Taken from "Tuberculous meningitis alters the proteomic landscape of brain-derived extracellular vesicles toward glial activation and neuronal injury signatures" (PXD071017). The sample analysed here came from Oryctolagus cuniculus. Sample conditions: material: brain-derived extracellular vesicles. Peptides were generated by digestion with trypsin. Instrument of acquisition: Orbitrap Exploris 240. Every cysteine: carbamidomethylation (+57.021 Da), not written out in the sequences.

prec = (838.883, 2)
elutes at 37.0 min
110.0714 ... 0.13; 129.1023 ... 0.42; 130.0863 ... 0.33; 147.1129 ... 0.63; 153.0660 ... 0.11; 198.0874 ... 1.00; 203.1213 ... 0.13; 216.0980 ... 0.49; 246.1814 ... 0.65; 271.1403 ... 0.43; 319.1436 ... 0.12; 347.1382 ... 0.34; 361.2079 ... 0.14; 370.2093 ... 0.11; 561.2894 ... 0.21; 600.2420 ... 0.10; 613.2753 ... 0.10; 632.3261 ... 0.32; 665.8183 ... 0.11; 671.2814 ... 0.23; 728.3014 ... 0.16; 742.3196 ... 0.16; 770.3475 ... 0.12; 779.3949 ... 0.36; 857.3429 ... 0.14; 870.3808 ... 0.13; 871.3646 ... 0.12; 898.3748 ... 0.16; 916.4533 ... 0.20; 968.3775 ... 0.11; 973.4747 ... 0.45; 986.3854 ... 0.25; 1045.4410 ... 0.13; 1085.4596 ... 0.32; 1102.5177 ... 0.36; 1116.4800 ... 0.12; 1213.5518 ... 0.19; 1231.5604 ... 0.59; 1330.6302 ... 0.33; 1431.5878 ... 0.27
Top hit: GSAMVEEGHFAAEDVK - 0.99
Bonds covered: 12 of 15 | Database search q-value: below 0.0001 | Protein: Spectrin alpha chain, non-erythrocytic 1 (SPTAN1, G1T346) | Residues: 890-905 | Organism: Oryctolagus cuniculus | Precursor neutral mass: 1675.751 Da
Fragment annotation:
110.0714 ... 0.13 (immonium H); 129.1023 ... 0.42 (y1-H2O+); 130.0863 ... 0.33 (y1-NH3+); 147.1129 ... 0.63 (y1+); 153.0660 ... 0.11 (n/a); 198.0874 ... 1.00 (b3-H2O+); 203.1213 ... 0.13 (n/a); 216.0980 ... 0.49 (b3+); 246.1814 ... 0.65 (y2+); 271.1403 ... 0.43 (n/a); 319.1436 ... 0.12 (a4+); 347.1382 ... 0.34 (b4+); 361.2079 ... 0.14 (y3+); 370.2093 ... 0.11 (n/a); 561.2894 ... 0.21 (y5+); 600.2420 ... 0.10 (n/a); 613.2753 ... 0.10 (n/a); 632.3261 ... 0.32 (y6+); 665.8183 ... 0.11 (y12++); 671.2814 ... 0.23 (n/a); 728.3014 ... 0.16 (n/a); 742.3196 ... 0.16 (n/a); 770.3475 ... 0.12 (n/a); 779.3949 ... 0.36 (y7+); 857.3429 ... 0.14 (n/a); 870.3808 ... 0.13 (a9+); 871.3646 ... 0.12 (n/a); 898.3748 ... 0.16 (b9+); 916.4533 ... 0.20 (y8+); 968.3775 ... 0.11 (n/a); 973.4747 ... 0.45 (y9+); 986.3854 ... 0.25 (n/a); 1045.4410 ... 0.13 (b10+); 1085.4596 ... 0.32 (n/a); 1102.5177 ... 0.36 (y10+); 1116.4800 ... 0.12 (b11+); 1213.5518 ... 0.19 (y11-H2O+); 1231.5604 ... 0.59 (y11+); 1330.6302 ... 0.33 (y12+); 1431.5878 ... 0.27 (b14+)